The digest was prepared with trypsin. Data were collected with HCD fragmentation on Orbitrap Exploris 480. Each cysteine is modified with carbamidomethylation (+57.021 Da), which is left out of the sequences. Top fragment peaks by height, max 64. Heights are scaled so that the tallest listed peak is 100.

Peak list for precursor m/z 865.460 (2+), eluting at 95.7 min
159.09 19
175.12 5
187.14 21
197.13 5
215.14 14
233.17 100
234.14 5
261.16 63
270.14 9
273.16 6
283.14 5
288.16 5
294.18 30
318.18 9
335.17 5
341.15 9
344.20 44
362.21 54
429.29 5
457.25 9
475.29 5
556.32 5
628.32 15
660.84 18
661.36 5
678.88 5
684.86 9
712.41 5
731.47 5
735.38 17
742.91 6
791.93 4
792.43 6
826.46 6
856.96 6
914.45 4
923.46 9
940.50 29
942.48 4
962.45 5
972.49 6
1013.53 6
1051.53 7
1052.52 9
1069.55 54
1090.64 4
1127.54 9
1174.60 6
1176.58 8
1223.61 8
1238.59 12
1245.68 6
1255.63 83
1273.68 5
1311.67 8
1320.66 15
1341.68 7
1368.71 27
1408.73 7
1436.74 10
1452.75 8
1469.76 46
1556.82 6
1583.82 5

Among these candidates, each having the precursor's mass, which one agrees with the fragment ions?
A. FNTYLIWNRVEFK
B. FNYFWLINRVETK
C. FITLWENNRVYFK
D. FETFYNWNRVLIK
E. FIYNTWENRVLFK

C, FITLWENNRVYFK.

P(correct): 0.99
Identified fragments: [(294.18, "y2+"), (457.25, "y3+"), (556.32, "y4+"), (712.41, "y5+"), (826.46, "y6+"), (940.50, "y7+"), (1069.55, "y8+"), (1255.63, "y9+"), (628.32, "y9++"), (1368.71, "y10+"), (684.86, "y10++"), (1469.76, "y11+"), (735.38, "y11++"), (791.93, "y12++"), (261.16, "b2+"), (362.21, "b3+"), (475.29, "b4+"), (1174.60, "b9+"), (1273.68, "b10+"), (1436.74, "b11+"), (1583.82, "b12+"), (1051.53, "y8-H2O+"), (1052.52, "y8-NH3+"), (1238.59, "y9-NH3+"), (1452.75, "y11-NH3+"), (344.20, "b3-H2O+"), (233.17, "a2+"), (1245.68, "a10+"), (187.14, "internal-IT-CO"), (197.13, "internal-IT-H2O"), (215.14, "internal-IT"), (159.09, "immonium W")]